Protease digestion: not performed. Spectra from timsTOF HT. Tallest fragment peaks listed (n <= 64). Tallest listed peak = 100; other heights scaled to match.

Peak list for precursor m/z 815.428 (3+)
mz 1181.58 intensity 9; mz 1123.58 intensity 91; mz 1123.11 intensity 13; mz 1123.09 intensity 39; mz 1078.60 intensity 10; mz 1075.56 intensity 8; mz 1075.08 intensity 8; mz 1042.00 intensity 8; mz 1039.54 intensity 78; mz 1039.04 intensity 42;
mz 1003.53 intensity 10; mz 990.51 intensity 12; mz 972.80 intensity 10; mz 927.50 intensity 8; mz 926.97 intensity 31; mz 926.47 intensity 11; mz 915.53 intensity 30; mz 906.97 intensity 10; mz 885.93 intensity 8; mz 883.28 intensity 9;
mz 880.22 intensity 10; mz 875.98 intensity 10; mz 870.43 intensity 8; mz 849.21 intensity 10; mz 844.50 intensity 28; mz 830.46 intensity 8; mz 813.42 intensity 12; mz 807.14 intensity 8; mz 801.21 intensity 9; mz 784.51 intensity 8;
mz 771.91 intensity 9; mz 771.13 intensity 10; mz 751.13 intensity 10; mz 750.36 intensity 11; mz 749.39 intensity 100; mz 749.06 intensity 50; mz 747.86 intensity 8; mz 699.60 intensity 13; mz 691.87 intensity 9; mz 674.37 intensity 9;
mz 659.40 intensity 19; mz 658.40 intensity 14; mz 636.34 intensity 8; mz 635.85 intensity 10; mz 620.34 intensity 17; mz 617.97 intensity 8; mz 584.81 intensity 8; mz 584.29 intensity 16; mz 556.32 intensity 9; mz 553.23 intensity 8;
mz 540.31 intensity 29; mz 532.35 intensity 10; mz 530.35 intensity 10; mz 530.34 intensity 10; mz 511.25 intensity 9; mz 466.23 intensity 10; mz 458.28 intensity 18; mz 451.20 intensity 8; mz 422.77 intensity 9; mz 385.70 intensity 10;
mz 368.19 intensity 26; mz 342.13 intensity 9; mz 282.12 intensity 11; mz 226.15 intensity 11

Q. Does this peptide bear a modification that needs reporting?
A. No modification to report.

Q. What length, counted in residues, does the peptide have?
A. It contains 22 residues.

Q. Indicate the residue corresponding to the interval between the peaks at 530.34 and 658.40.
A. Gap of 128.06 observed, consistent with residue mass 128.06 for glutamine (Q).

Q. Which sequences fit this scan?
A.
  AQPAPKPEPSFSEYASVQVQRK, probability 99%

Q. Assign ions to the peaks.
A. 749.39 = y20^3 M+1 | 1123.58 = y20^2 M+1 | 1039.54 = y18^2 M+1 | 749.06 = y20^3 | 1039.04 = y18^2 | 1123.09 = y20^2 | 915.53 = y8 | 844.50 = y7 | 368.19 = b4 | 458.28 = y8^2 | 620.34 = internal PAPKPE | 658.40 = y5 | 813.42 = y14^2 | 990.51 = y17^2 | 926.47 = y16^2 | 530.34 = y4 | 1078.60 = y9 | 1003.53 = b10 | 636.34 = internal PKPEPS